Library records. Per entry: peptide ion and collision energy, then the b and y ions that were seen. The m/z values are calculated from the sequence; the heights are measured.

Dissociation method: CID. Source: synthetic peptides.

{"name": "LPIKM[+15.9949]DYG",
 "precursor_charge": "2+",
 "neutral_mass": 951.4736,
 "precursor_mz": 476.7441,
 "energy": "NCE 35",
 "peaks": [[211.144, 60, "b(2)"], [239.103, 50, "y(2)"], [324.228, 30, "b(3)"], [357.696, 20, "b(6)(2+)"], [371.676, 60, "y(6)(2+)"], [420.202, 999, "y(7)(2+)"], [439.228, 410, "b(7)(2+)"], [452.323, 10, "b(4)"], [629.260, 100, "y(5)"], [714.385, 90, "b(6)"], [742.344, 170, "y(6)"], [839.397, 90, "y(7)"]]}

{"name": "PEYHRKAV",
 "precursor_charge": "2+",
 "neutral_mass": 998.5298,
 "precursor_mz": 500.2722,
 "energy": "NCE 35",
 "peaks": [[189.123, 10, "y(2)"], [227.103, 400, "b(2)"], [305.693, 30, "y(5)(2+)"], [317.218, 80, "y(3)"], [342.167, 10, "b(5)(2+)"], [387.224, 749, "y(6)(2+)"], [390.166, 150, "b(3)"], [406.214, 470, "b(6)(2+)"], [441.733, 999, "b(7)(2+)"], [451.746, 280, "y(7)(2+)"], [473.319, 260, "y(4)"], [527.225, 50, "b(4)"], [610.378, 370, "y(5)"], [683.326, 50, "b(5)"], [773.442, 719, "y(6)"], [811.421, 60, "b(6)"], [902.484, 60, "y(7)"]]}

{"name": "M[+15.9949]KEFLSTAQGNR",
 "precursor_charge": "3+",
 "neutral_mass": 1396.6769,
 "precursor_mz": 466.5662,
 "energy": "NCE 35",
 "peaks": [[273.143, 71, "y(5)(2+)"], [323.667, 214, "y(6)(2+)"], [333.170, 143, "b(5)(2+)"], [346.183, 642, "y(3)"], [367.183, 214, "y(7)(2+)"], [376.686, 143, "b(6)(2+)"], [427.210, 143, "b(7)(2+)"], [474.242, 856, "y(4)"], [526.758, 999, "b(9)(2+)"], [545.279, 285, "y(5)"], [646.327, 143, "y(6)"], [665.333, 214, "b(5)"], [752.365, 143, "b(6)"]]}

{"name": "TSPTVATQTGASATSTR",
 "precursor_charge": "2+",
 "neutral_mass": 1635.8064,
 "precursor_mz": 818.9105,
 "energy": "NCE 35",
 "peaks": [[363.199, 50, "y(3)"], [387.187, 10, "b(4)"], [464.246, 80, "y(4)"], [486.256, 50, "b(5)"], [535.283, 70, "y(5)"], [557.293, 40, "b(6)"], [622.315, 190, "y(6)"], [658.341, 20, "b(7)"], [693.353, 70, "y(7)"], [724.871, 999, "y(15)(2+)"], [750.374, 270, "y(8)"], [768.387, 100, "y(16)(2+)"], [786.399, 80, "b(8)"], [851.422, 310, "y(9)"], [887.447, 50, "b(9)"], [944.468, 20, "b(10)"], [979.480, 160, "y(10)"], [1015.505, 60, "b(11)"], [1080.528, 260, "y(11)"], [1102.537, 20, "b(12)"], [1151.565, 390, "y(12)"], [1173.575, 30, "b(13)"], [1250.634, 40, "y(13)"], [1274.622, 40, "b(14)"], [1351.681, 10, "y(14)"]]}

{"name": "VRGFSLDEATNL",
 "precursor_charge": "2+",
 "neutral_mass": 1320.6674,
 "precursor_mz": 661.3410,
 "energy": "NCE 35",
 "peaks": [[246.145, 90, "y(2)"], [347.193, 70, "y(3)"], [388.208, 20, "b(7)(2+)"], [418.230, 20, "y(4)"], [460.267, 50, "b(4)"], [488.248, 80, "b(9)(2+)"], [538.772, 210, "b(10)(2+)"], [547.299, 250, "b(5)"], [595.794, 999, "b(11)(2+)"], [611.807, 110, "y(11)(2+)"], [662.299, 30, "y(6)"], [775.410, 220, "b(7)"], [862.415, 50, "y(8)"], [904.452, 140, "b(8)"], [975.489, 330, "b(9)"], [1066.505, 90, "y(10)"], [1076.537, 310, "b(10)"], [1190.580, 50, "b(11)"]]}

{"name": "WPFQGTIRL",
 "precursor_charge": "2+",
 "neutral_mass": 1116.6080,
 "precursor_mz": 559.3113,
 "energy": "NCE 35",
 "peaks": [[284.139, 109, "b(2)"], [288.203, 145, "y(2)"], [344.211, 36, "y(6)(2+)"], [401.287, 145, "y(3)"], [417.745, 200, "y(7)(2+)"], [431.208, 218, "b(3)"], [466.272, 781, "y(8)(2+)"], [493.764, 999, "b(8)(2+)"], [502.335, 490, "y(4)"], [687.415, 745, "y(6)"], [830.420, 18, "b(7)"], [834.483, 581, "y(7)"], [931.536, 454, "y(8)"], [986.521, 200, "b(8)"]]}

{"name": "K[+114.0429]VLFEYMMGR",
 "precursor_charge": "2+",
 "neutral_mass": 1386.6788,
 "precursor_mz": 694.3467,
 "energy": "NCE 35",
 "peaks": [[232.140, 60, "y(2)"], [342.214, 300, "b(2)"], [363.181, 120, "y(3)"], [455.298, 440, "b(3)"], [494.221, 160, "y(4)"], [513.260, 20, "b(7)(2+)"], [573.278, 10, "y(9)(2+)"], [602.366, 190, "b(4)"], [657.285, 290, "y(5)"], [731.409, 140, "b(5)"], [786.327, 280, "y(6)"], [894.472, 90, "b(6)"], [933.396, 739, "y(7)"], [1025.512, 90, "b(7)"], [1046.480, 999, "y(8)"], [1145.548, 50, "y(9)"], [1156.553, 90, "b(8)"], [1213.574, 20, "b(9)"]]}

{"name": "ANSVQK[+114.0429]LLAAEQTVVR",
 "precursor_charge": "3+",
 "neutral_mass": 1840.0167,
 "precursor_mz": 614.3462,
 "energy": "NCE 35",
 "peaks": [[175.119, 40, "y(1)"], [186.087, 20, "b(2)"], [273.119, 30, "b(3)"], [274.187, 320, "y(2)"], [301.685, 30, "y(5)(2+)"], [366.206, 30, "y(6)(2+)"], [371.696, 20, "b(6)(2+)"], [372.188, 60, "b(4)"], [373.256, 350, "y(3)"], [401.725, 70, "y(7)(2+)"], [428.238, 120, "b(7)(2+)"], [437.243, 130, "y(8)(2+)"], [474.303, 410, "y(4)"], [484.780, 230, "b(8)(2+)"], [493.785, 140, "y(9)(2+)"], [500.246, 140, "b(5)"], [520.298, 390, "b(9)(2+)"], [550.327, 50, "y(10)(2+)"], [555.817, 460, "b(10)(2+)"], [602.362, 999, "y(5)"], [620.338, 50, "b(11)(2+)"], [671.396, 80, "y(11)(2+)"], [684.367, 220, "b(12)(2+)"], [731.405, 519, "y(6)"], [735.425, 589, "y(12)(2+)"], [742.384, 130, "b(6)"], [784.960, 599, "y(13)(2+)"], [802.442, 519, "y(7)"], [828.476, 270, "y(14)(2+)"], [833.960, 280, "b(15)(2+)"], [855.468, 290, "b(7)"], [873.479, 400, "y(8)"], [968.552, 180, "b(8)"], [986.563, 60, "y(9)"], [1039.589, 100, "b(9)"], [1110.627, 50, "b(10)"], [1239.669, 20, "b(11)"]]}